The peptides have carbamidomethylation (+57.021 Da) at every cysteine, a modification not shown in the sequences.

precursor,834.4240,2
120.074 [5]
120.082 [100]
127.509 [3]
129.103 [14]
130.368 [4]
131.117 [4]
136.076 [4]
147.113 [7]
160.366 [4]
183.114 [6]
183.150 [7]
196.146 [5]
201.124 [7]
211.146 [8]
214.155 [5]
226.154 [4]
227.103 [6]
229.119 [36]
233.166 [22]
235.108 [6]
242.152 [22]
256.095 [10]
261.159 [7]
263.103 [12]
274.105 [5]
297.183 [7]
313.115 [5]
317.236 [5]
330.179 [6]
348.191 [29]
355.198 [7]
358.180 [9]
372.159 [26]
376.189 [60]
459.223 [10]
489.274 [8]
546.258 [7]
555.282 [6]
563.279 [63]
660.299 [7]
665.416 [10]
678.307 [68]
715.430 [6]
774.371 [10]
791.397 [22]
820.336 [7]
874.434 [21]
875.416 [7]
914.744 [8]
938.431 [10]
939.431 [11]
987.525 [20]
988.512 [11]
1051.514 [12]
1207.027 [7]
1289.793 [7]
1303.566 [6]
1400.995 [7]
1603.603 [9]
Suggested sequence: LDFLQLM(+15.99)IDSQNSK
Conf.: 99%
Mods: oxidation on M7; Theoretical neutral mass: 1666.8236 Da; Precursor mass error: +5.9 ppm; Matched intensity: 71%; Bond coverage: 10 of 13; Protein: Cytochrome P450 3A5 (CYP3A5, P20815); Location: 269-282; Species: Homo sapiens; Measured neutral mass: 1666.833 Da; Order not shown by the fragments: L1-D2, S10-Q11, N12-S13
Peak annotations: 120.082 -> imm. F, 129.103 -> y1-H2O, 147.113 -> y1, 201.124 -> a2, 214.155 -> internal-LQ-CO, 229.119 -> b2, 233.166 -> internal-FL-CO, 235.108 -> internal-DF-CO, 242.152 -> internal-LQ, 261.159 -> internal-FL, 263.103 -> internal-DF, 330.179 -> y3-H2O, 348.191 -> y3, 358.180 -> b3-H2O, 376.189 -> b3, 459.223 -> y4-NH3, 489.274 -> b4, 546.258 -> y5-NH3, 563.279 -> y5, 660.299 -> y6-H2O, 678.307 -> y6, 774.371 -> y7-NH3, 791.397 -> y7, 874.434 -> y8-CH4SO, 938.431 -> y8, 939.431 -> y8 M+1, 1051.514 -> y9

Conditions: The sample comes from Homo sapiens. Proteins were subjected to digestion with trypsin. Method used for fragmentation: HCD.